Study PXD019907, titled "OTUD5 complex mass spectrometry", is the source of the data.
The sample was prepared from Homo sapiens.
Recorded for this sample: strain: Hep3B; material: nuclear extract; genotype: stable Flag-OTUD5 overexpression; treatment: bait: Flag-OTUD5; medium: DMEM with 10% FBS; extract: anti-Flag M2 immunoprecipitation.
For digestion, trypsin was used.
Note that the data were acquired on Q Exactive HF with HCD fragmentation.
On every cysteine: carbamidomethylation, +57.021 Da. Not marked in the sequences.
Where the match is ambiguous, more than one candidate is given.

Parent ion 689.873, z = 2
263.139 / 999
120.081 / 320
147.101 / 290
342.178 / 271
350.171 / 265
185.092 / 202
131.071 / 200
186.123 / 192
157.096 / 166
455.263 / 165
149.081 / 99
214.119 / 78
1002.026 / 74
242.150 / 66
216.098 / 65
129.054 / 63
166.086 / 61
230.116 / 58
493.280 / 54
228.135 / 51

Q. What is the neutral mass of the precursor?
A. Using (m/z − 1.00728) × 2, the mass is 1377.731 Da.

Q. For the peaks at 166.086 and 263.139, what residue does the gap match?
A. Subtraction gives 97.053, which matches the residue mass of proline (P) (97.053).

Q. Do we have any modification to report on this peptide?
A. No modification to report.

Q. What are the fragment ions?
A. 166.086 -> y1, 263.139 -> y2, 350.171 -> y3, 214.119 -> b2, 342.178 -> b3, 455.263 -> b4, 186.123 -> a2, 157.096 -> internal-SP-CO, 185.092 -> internal-SP, 216.098 -> internal-SQ, 228.135 -> internal-VQ, 242.150 -> internal-QL, 120.081 -> immonium F

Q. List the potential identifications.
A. NVQLLSQFVSPF (secure, 99%)

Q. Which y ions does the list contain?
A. y1, y2 and y3.

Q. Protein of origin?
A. Small ribosomal subunit protein bS18m (MRPS18C, Q9Y3D5), residues 76 to 87.

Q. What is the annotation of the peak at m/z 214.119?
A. The peak at m/z 214.119 is assigned to b2, which represents the first 2 residues (NV), charge 1+.